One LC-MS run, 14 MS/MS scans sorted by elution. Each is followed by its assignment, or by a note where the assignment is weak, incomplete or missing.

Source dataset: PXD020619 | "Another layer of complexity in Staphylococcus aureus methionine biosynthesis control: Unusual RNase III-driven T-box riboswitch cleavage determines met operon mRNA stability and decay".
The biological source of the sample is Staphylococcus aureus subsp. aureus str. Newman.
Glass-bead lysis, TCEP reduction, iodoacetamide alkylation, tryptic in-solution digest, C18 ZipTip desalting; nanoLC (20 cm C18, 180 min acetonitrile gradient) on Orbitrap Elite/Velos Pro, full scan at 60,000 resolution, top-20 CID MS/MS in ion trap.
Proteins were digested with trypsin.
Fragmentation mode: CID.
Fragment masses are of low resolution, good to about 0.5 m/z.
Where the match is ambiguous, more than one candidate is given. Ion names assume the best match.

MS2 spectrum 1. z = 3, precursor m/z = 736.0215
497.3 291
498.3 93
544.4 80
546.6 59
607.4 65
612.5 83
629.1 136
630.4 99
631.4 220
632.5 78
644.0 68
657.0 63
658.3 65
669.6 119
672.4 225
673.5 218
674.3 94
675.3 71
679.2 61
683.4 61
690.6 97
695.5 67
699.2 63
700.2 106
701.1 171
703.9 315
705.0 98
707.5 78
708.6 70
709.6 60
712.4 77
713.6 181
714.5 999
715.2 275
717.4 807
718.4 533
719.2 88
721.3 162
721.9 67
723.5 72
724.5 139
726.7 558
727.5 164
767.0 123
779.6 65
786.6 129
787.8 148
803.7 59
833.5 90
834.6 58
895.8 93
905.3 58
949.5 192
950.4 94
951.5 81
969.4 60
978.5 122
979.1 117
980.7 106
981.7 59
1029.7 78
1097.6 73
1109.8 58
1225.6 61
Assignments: 631.4 = y6, 833.5 = y8 +SD, 980.7 = y9 +M(ox), 1109.8 = y10 +E, 629.1 = y11²⁺ +F, 767.0 = y13²⁺ +LY, 786.6 = b7, 949.5 = b8 +Y, 1225.6 = b10 +FE, 544.4 = y5 or y14-H2O³⁺, 632.5 = y6 M+1, 834.6 = y8 M+1, 950.4 = b8 M+1, 981.7 = y9 M+1
Proposed peptide: TREGNDLYFEM(ox)SDSGVIKK at M+1
Assignment confidence: very strong
Measured neutral mass: 2205.043 Da (M+1 peak)

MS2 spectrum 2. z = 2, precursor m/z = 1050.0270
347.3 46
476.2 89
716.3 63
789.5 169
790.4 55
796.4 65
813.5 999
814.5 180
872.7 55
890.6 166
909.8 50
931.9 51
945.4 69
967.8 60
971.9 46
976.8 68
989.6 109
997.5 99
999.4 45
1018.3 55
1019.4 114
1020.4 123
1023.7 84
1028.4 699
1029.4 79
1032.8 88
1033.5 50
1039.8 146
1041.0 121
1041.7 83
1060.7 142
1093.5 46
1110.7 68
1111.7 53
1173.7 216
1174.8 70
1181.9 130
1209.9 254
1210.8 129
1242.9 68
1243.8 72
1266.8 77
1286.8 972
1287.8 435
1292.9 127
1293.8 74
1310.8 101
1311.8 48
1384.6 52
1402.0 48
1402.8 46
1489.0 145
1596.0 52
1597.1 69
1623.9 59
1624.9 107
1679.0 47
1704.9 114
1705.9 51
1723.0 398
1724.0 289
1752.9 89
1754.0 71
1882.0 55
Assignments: 347.3 = y3 +TAR, 476.2 = y4 +E, 789.5 = y7 +PSE, 890.6 = y8 +T, 989.6 = y9 +V, 1060.7 = y10 +A, 1173.7 = y11 +I, 1286.8 = y12 +I, 1489.0 = y14 +SD, 1723.0 = y16 +PH, 813.5 = b6, 1039.8 = b8 +II, 1110.7 = b9 +A, 1209.9 = b10 +V, 1310.8 = b11 +T, 1623.9 = b14 +PSE, 1752.9 = b15 +E, 796.4 = b6-NH3, 1292.9 = b11-H2O, 1596.0 = a14, 790.4 = y7 M+1, 814.5 = b6 M+1, 1111.7 = b9 M+1, 1174.8 = y11 M+1, 1210.8 = b10 M+1, 1287.8 = y12 M+1, 1311.8 = b11 M+1, 1724.0 = y16 M+1, 1754.0 = b15 M+1
Proposed peptide: (cam)-YRPHSDIIAVTPSEETAR
Assignment confidence: moderate
Measured neutral mass: 2098.039 Da

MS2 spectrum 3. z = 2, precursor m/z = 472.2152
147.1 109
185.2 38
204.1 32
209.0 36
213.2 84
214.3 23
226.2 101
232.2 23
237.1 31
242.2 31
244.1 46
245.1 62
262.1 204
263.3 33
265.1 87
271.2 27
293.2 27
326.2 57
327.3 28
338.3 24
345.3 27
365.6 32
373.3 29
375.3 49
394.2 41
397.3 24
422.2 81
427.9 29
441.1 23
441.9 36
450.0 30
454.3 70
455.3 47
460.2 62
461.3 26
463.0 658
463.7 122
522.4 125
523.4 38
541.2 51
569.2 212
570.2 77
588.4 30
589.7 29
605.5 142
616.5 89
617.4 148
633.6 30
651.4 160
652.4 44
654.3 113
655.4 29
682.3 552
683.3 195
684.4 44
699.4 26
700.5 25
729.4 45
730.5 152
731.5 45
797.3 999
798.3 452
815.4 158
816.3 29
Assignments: none made
Proposed peptide: unidentified
Measured neutral mass: 942.416 Da

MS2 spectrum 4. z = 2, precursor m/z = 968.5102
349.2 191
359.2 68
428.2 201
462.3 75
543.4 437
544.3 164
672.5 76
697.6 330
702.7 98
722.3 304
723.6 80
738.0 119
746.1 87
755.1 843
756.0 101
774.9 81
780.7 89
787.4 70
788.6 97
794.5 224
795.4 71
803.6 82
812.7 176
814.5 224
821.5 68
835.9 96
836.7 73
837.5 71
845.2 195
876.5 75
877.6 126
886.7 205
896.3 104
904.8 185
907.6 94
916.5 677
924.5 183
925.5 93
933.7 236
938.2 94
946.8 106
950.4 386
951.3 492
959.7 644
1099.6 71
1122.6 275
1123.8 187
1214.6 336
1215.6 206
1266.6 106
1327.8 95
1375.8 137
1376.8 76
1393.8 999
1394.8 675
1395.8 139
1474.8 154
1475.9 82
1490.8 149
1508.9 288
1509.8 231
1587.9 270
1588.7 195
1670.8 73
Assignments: 349.2 = y3 +TTK, 462.3 = y4 +I, 722.3 = y6 +LF, 1122.6 = y9 +RED, 1393.8 = y12 +GVD, 697.6 = y12²⁺, 1508.9 = y13 +N(deam), 755.1 = y13²⁺, 812.7 = y14²⁺ +D, 876.5 = y15²⁺ +K, 428.2 = b4, 543.4 = b5 +N(deam), 814.5 = b8 +GVD, 1099.6 = b10 +RE, 1214.6 = b11 +D, 1327.8 = b12 +L, 1474.8 = b13 +F, 738.0 = b13²⁺, 1587.9 = b14 +I, 794.5 = b14²⁺, 845.2 = b15²⁺ +T, 1375.8 = y12-H2O, 1490.8 = y13-H2O, 746.1 = y13-H2O²⁺, 803.6 = y14-H2O²⁺, 1670.8 = b15-H2O, 959.7 = precursor-H2O²⁺, 544.3 = b5 M+1, 1123.8 = y9 M+1, 1215.6 = b11 M+1, 1394.8 = y12 M+1, 1475.9 = b13 M+1, 1509.8 = y13 M+1, 1588.7 = b14 M+1
Proposed peptide: ALKDN(deam)GVDREDLFITTK
Assignment confidence: very strong
Measured neutral mass: 1935.006 Da

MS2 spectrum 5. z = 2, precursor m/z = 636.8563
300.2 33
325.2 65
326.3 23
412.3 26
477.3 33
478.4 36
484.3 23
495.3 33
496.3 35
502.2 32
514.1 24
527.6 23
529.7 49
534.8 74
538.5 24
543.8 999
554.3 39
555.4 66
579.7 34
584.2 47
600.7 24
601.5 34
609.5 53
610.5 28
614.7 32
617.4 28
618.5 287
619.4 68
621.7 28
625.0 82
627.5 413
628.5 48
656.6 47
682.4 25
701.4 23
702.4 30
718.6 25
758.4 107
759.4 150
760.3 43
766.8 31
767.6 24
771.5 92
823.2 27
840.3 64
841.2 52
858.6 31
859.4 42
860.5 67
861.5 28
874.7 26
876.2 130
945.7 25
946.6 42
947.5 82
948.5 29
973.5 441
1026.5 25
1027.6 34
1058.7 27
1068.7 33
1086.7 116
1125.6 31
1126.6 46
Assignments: 555.4 = y5, 771.5 = y7 +DT, 858.6 = y8 +S, 973.5 = y9 +N(deam), 1086.7 = y10 +I, 543.8 = y10²⁺, 300.2 = b3 +SVI, 502.2 = b5 +N(deam)S, 617.4 = b6 +D, 1027.6 = b10, 1126.6 = b11 +V, 538.5 = y5-NH3, 1068.7 = y10-H2O, 484.3 = b5-H2O, 701.4 = b7-NH3, 627.5 = precursor-H2O²⁺
Proposed peptide: SVIN(deam)SDTPVIVK
Assignment confidence: strong
Measured neutral mass: 1271.698 Da

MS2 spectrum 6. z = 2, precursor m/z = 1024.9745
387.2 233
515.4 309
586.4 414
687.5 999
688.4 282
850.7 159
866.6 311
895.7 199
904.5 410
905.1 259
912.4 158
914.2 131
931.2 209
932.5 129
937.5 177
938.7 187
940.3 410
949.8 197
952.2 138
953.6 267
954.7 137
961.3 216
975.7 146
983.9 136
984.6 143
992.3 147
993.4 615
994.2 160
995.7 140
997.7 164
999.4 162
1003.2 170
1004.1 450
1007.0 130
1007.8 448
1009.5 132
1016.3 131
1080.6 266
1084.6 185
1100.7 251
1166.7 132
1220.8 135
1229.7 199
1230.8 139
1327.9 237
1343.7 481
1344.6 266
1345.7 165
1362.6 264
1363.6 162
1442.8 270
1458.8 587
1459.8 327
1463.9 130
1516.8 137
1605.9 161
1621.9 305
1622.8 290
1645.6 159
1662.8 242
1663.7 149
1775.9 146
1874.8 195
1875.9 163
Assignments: 387.2 = y3 +LVR, 515.4 = y4 +Q, 586.4 = y5 +A, 687.5 = y6 +T, 850.7 = y7 +Y, 937.5 = y8 +S, 1100.7 = y9 +M(diox), 1229.7 = y10 +E, 1343.7 = y11 +N, 1458.8 = y12 +D, 1621.9 = y13 +Y, 904.5 = y14²⁺ +W, 940.3 = y15²⁺ +A, 975.7 = y16²⁺ +A, 1362.6 = b11, 1662.8 = b14 +TAQ, 1775.9 = b15 +L, 1874.8 = b16 +V, 932.5 = b8-NH3, 1645.6 = b14-NH3, 1016.3 = precursor-H2O²⁺, 1230.8 = y10 M+1, 1363.6 = b11 M+1, 1459.8 = y12 M+1, 1622.8 = y13 M+1, 1663.7 = b14 M+1, 1875.9 = b16 M+1
Proposed peptide: VAAWYDNEM(diox)SYTAQLVR
Assignment confidence: strong
Measured neutral mass: 2047.934 Da

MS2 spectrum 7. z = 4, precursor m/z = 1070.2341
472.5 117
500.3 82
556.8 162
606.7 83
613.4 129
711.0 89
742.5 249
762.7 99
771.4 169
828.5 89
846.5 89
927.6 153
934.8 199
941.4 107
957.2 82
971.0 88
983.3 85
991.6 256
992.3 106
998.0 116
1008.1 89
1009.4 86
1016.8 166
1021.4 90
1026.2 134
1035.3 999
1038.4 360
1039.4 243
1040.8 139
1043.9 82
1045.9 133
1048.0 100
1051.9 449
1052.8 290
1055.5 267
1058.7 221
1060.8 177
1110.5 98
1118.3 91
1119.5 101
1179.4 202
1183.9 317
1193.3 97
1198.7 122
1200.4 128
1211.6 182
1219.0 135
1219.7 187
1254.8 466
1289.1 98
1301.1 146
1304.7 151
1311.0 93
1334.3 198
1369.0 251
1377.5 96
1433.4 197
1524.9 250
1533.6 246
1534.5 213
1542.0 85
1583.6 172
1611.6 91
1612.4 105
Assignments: 998.0 = y17²⁺, 1119.5 = y19²⁺ +QN, 1183.9 = y20²⁺ +E, 1219.0 = y21²⁺ +A, 1254.8 = y22²⁺ +A, 1369.0 = y24²⁺ +EV, 1433.4 = y25²⁺ +E, 1612.4 = y29²⁺, 500.3 = b5, 613.4 = b6 +L, 742.5 = b7 +E, 927.6 = b9 +GQ, 1055.5 = b10 +Q, 1211.6 = b12 +GV, 957.2 = b19²⁺, 1021.4 = b20²⁺ +E
Proposed peptide: M(ox)AD(-h2o)AILEGQQGVSDEEVAAEQNIDLDEKEKSEETEATEE
Assignment confidence: moderate
Next best: M(ox)ADAILE(-h2o)GQQGVSDEEVAAEQNIDLDEKEKSEETEATEE - very weak
Measured neutral mass: 4276.907 Da

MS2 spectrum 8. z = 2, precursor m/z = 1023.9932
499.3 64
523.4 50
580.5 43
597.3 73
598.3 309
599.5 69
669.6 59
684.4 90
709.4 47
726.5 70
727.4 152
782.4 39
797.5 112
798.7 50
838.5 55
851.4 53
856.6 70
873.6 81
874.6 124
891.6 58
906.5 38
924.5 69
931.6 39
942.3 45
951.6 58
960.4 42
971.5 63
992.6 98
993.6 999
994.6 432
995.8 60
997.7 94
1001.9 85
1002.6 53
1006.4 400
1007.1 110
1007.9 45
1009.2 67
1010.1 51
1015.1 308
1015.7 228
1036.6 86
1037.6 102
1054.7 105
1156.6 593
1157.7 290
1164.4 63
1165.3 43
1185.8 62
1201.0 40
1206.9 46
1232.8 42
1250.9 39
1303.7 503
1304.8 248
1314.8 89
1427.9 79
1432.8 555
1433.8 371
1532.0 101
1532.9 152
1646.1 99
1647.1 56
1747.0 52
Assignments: none made
Proposed peptide: unidentified
Measured neutral mass: 2045.972 Da

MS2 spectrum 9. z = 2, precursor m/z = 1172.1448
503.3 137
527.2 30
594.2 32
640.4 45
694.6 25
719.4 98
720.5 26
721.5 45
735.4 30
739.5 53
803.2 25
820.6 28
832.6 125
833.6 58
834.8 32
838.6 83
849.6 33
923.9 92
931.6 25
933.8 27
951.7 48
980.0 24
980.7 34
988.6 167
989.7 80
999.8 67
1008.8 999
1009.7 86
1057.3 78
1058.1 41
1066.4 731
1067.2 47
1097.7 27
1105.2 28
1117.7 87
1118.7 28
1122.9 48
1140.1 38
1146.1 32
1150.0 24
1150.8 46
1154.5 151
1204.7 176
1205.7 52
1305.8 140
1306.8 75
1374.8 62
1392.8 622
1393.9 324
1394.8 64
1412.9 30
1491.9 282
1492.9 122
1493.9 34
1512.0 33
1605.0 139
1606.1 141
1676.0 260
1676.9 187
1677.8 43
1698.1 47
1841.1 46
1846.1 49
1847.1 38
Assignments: 503.3 = y4, 719.4 = y6 +TD, 832.6 = y7 +I, 931.6 = y8 +V, 988.6 = y9 +G, 1117.7 = y10 +E, 1204.7 = y11 +S, 1305.8 = y12 +T, 1392.8 = y13 +S, 1491.9 = y14 +V, 1605.0 = y15 +L, 803.2 = y15²⁺, 1676.0 = y16 +A, 838.6 = y16²⁺, 1846.1 = y18 +GI, 923.9 = y18²⁺, 1008.8 = y20²⁺ +GL, 1066.4 = y21²⁺ +N(deam), 739.5 = b8, 951.7 = b10 +LV, 1412.9 = b15, 1512.0 = b16 +V, 1841.1 = b19 +ITD, 1374.8 = y13-H2O, 721.5 = b8-H2O, 933.8 = b10-H2O, 640.4 = a7, 1698.1 = a18, 720.5 = y6 M+1, 833.6 = y7 M+1, 989.7 = y9 M+1, 1118.7 = y10 M+1, 1205.7 = y11 M+1, 1306.8 = y12 M+1, 1393.9 = y13 M+1, 1492.9 = y14 M+1, 1606.1 = y15 M+1, 1676.9 = y16 M+1, 1847.1 = y18 M+1
Proposed peptide: VLN(deam)GLGIALVSTSEGVITDKEAR
Assignment confidence: strong
Measured neutral mass: 2342.275 Da

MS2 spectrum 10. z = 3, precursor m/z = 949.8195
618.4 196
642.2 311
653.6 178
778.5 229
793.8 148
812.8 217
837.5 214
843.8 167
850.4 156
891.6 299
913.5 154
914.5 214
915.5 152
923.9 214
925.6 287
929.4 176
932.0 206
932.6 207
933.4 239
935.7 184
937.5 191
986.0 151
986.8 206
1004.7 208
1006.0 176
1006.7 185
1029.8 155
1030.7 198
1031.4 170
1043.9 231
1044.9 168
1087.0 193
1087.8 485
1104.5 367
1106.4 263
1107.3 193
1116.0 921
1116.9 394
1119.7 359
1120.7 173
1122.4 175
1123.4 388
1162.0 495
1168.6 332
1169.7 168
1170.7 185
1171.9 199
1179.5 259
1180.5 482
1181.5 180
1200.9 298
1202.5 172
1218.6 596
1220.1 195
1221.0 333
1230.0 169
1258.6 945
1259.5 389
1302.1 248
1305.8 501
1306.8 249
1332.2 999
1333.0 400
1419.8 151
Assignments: 837.5 = y7, 1168.6 = y10 +DTD, 1305.8 = y11 +H, 932.6 = y16²⁺, 1116.0 = y20²⁺, 1180.5 = y21²⁺ +E, 1230.0 = y22²⁺ +V, 1258.6 = y23²⁺ +G, 618.4 = b5, 913.5 = b8 +PVV, 642.2 = b12²⁺, 1006.0 = b18²⁺, 1220.1 = b22²⁺, 1302.1 = b23²⁺ +Y, 1169.7 = y10 M+1, 1306.8 = y11 M+1
Proposed peptide: (cam)-KFGVEPVVAINAFIHDTDAEVEYVK
Assignment confidence: weak
Next best: K(cam)FGVEPVVAINAFIHDTDAEVEYVK - very weak
Measured neutral mass: 2846.437 Da

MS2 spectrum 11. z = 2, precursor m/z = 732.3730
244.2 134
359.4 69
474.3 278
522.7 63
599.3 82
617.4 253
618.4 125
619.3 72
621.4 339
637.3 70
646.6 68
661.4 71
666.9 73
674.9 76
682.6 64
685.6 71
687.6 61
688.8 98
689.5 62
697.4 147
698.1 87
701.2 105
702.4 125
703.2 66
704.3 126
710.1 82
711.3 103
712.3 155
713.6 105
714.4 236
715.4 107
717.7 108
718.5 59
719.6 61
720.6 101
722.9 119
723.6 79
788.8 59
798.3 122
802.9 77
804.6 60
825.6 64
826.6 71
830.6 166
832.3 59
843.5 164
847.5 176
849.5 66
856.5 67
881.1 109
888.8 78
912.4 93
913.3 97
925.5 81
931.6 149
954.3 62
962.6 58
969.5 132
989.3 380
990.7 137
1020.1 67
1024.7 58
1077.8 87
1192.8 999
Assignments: 474.3 = y4, 621.4 = y5 +F, 847.5 = y7 +LL, 1077.8 = y9 +DD, 1192.8 = y10 +D, 617.4 = b5, 843.5 = b7 +LL, 990.7 = b8 +F, 599.3 = b5-H2O, 712.3 = b6-H2O, 825.6 = b7-H2O, 244.2 = a2, 702.4 = a6, 618.4 = b5 M+1
Proposed peptide: (cam)-TIDDDLLFDIAR
Assignment confidence: weak
Measured neutral mass: 1462.731 Da

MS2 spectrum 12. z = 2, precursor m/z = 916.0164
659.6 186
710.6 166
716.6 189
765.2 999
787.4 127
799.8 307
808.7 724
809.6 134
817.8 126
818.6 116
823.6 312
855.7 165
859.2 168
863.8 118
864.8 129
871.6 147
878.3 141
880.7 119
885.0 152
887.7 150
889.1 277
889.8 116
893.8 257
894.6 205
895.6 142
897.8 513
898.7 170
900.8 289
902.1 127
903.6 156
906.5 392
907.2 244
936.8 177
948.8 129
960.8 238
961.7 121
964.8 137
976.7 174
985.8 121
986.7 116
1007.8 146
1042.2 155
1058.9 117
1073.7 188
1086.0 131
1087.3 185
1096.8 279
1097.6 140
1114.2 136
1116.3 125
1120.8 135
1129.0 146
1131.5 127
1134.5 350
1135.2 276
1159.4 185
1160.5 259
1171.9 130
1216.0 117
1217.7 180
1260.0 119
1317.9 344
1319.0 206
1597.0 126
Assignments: 710.6 = y6, 823.6 = y7 +I, 936.8 = y8 +L, 1073.7 = y9 +H, 1317.9 = y11 +PF, 659.6 = y11²⁺, 716.6 = y12²⁺ +N, 765.2 = y13²⁺ +P, 808.7 = y14²⁺ +S, 859.2 = y15²⁺ +T, 1007.8 = b9, 1120.8 = b10 +I, 1597.0 = b14, 906.5 = precursor-H2O²⁺, 1319.0 = y11 M+1
Proposed peptide: LTSPNPFHLIYSILSK at M+1
Assignment confidence: very strong
Measured neutral mass: 1830.018 Da (M+1 peak)

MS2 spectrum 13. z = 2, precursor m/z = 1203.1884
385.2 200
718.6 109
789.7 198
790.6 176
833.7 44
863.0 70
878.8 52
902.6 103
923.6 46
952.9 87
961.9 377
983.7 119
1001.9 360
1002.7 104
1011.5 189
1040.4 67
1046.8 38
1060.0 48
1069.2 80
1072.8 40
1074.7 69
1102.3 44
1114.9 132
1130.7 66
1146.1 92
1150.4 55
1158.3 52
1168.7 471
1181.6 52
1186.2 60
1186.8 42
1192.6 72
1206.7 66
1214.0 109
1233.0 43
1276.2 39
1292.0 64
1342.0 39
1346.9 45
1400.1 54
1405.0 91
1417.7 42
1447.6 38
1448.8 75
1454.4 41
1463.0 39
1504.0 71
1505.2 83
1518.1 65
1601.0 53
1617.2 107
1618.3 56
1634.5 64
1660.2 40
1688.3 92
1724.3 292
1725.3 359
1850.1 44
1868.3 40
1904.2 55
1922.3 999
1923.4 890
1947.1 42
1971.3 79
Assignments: 718.6 = y6, 789.7 = y7 +A, 902.6 = y8 +I, 1001.9 = y9 +V, 1114.9 = y10 +I, 1214.0 = y11 +V, 1400.1 = y13 +DA, 1724.3 = y16 +PNI, 1922.3 = y18 +PT, 961.9 = y18²⁺, 1011.5 = y19²⁺ +V, 1292.0 = b12, 1405.0 = b13 +I, 1504.0 = b14 +V, 1617.2 = b15 +I, 1688.3 = b16 +A, 983.7 = y9-H2O, 1904.2 = y18-H2O, 952.9 = y18-H2O²⁺, 1971.3 = b19-H2O, 1660.2 = a16, 1002.7 = y9 M+1, 1505.2 = b14 M+1, 1618.3 = b15 M+1, 1725.3 = y16 M+1, 1923.4 = y18 M+1
Proposed peptide: (cam)-VIDVPTPNIDAVIVIASTILER
Assignment confidence: weak
Measured neutral mass: 2404.362 Da

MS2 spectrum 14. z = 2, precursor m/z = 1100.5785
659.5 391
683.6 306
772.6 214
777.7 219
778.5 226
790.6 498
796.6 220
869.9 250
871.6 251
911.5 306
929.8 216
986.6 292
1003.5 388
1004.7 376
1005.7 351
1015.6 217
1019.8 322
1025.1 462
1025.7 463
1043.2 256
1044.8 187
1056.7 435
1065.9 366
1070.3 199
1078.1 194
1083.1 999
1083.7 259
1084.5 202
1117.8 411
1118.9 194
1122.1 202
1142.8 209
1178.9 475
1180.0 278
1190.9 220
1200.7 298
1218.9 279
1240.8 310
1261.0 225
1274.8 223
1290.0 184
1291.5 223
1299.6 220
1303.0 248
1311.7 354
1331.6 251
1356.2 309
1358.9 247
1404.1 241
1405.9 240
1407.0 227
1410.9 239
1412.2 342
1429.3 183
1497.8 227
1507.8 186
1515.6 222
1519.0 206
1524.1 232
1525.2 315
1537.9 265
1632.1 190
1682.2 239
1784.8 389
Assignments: 790.6 = y7, 1117.8 = y10 +LDV, 1218.9 = y11 +T, 1290.0 = y12 +A, 683.6 = b6, 796.6 = b7 +L, 911.5 = b8 +D, 1083.7 = b10 +AT, 1311.7 = b12 +LD, 1410.9 = b13 +V, 1524.1 = b14 +L, 772.6 = y7-H2O, 871.6 = y8-H2O, 986.6 = y9-H2O, 1200.7 = y11-H2O, 778.5 = b7-H2O, 1178.9 = b11-H2O, 1118.9 = y10 M+1, 1180.0 = b11-H2O M+1
Proposed peptide: (cam)-NLIVDALDATLDVLQTGDTR
Assignment confidence: weak
Measured neutral mass: 2199.142 Da